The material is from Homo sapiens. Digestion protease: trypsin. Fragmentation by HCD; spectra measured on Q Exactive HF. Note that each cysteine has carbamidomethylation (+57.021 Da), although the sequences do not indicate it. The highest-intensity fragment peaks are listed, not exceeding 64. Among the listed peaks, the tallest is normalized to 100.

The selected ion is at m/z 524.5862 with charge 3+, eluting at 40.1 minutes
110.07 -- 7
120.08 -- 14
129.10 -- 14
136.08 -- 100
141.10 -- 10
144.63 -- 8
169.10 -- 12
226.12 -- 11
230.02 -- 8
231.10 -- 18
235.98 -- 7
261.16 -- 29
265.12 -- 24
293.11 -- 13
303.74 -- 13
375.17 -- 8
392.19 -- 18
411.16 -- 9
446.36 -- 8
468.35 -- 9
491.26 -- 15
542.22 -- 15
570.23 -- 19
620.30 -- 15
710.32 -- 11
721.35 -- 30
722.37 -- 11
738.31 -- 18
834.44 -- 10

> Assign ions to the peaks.
261.16 is y_2 +NK, 392.19 is y_3 +M, 491.26 is y_4 +V, 620.30 is y_5 +E, 721.35 is y_6 +T, 834.44 is y_7 +L, 293.11 is b_2 +YE, 570.23 is b_5 +GGY, 738.31 is b_7 +PA, 129.10 is y_1-H2O, 375.17 is y_3-NH3, 265.12 is a_2, 542.22 is a_5, 141.10 is internal-PA-CO, 169.10 is internal-PA, 231.10 is internal-TE, 136.08 is Imm-Y

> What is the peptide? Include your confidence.
YEGGYPALTEVMNK - 0.99

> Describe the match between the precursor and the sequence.
Calculated m/z 524.5852 implies an error of +1.9 ppm.

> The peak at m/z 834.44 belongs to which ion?
It is y_7 at m/z 834.44: the last 7 residues (LTEVMNK), charge 1+.